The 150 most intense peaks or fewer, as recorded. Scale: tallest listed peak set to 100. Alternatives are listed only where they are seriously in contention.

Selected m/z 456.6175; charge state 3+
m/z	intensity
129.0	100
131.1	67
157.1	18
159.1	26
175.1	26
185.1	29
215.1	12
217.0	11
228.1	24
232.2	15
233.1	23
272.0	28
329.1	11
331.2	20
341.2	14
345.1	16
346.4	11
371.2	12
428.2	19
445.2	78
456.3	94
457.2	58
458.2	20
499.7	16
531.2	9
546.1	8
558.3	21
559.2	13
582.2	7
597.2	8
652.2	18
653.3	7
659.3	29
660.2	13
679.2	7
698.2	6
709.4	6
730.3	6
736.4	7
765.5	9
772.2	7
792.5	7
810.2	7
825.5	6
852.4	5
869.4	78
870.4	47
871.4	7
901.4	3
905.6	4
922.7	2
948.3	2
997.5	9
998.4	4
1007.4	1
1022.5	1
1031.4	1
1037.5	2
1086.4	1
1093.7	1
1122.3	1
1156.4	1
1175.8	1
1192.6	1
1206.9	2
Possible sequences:
- SALVKPITINVGR (prob. 99%)
Mods: none | Elemental formula: C61H110N18O17 | Precursor error: +0.8 ppm | Intensity explained: 52% | Cleavages seen: 10 of 12 | Protein match: Probable ATP-dependent RNA helicase DDX41 (ddx41.L, A0A974DC82) | Protein positions: 380-392
Ions assigned:
- a2, 131.1
- y1-18, 157.1
- b2, 159.1
- y1, 175.1
- y2-17, 215.1
- y2, 232.2
- b3, 272.0
- y3, 331.2
- b7-18^2, 346.4
- b4, 371.2
- y4-17, 428.2
- y4, 445.2
- y9^2, 499.7
- y5, 558.3
- b12^2, 597.2
- y6, 659.3
- y6 13C, 660.2
- b7, 709.4
- b8-18, 792.5
- y8-17, 852.4
- y8, 869.4
- y8 13C, 870.4
- b9-18, 905.6
- y9, 997.5
- y9 13C, 998.4
- b10, 1037.5

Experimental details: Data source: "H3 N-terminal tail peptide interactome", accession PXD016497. The sample was prepared from Xenopus laevis. Recorded for this sample: material: egg extract; extract: biotinylated H3.3 N-terminal tail peptide pull-down, streptavidin beads. Protein cleavage by trypsin. Fragmentation: HCD; instrument: Orbitrap Fusion. Fragment tolerance: 0.5 m/z.